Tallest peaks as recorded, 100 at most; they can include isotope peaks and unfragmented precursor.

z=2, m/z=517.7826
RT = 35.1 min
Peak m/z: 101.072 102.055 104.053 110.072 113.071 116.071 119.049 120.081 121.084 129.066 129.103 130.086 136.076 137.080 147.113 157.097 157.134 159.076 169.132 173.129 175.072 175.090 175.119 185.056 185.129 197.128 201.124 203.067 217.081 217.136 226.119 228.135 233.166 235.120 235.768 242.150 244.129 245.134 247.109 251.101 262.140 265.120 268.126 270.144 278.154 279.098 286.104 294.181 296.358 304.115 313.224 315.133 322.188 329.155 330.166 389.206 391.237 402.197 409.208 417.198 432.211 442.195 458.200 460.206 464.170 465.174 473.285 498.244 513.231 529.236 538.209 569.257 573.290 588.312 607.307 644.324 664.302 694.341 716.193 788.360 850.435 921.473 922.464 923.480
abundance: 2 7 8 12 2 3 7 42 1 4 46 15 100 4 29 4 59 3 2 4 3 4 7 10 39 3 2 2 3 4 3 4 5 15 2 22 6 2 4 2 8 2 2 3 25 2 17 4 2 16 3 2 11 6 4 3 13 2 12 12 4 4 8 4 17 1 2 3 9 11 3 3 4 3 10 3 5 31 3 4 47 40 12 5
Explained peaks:
Imm-E 102.055
Imm-M 104.053
y1-18 129.103
y1-17 130.086
y1 147.113
a2 157.134
b2 185.129
internal GVS-18 226.119
internal AGV 228.135
b3 242.150
internal GVS 244.129
internal GVS+i 245.134
y2 278.154
internal SSE-18 286.104
internal SSE 304.115
internal SEI 330.166
y3 391.237
internal SSEI 417.198
y5 607.307
b7 644.324
y6 694.341
y8 850.435
y9 921.473
Candidate peptides:
- IAGVSSEIMK: 0.99
Mods: none
Molecular formula: C44H79N11O15S
Monoisotopic mass: 1033.5478 Da
Measured neutral mass: 1033.551 Da

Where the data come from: Cleavage enzyme: trypsin. Spectra from Q Exactive.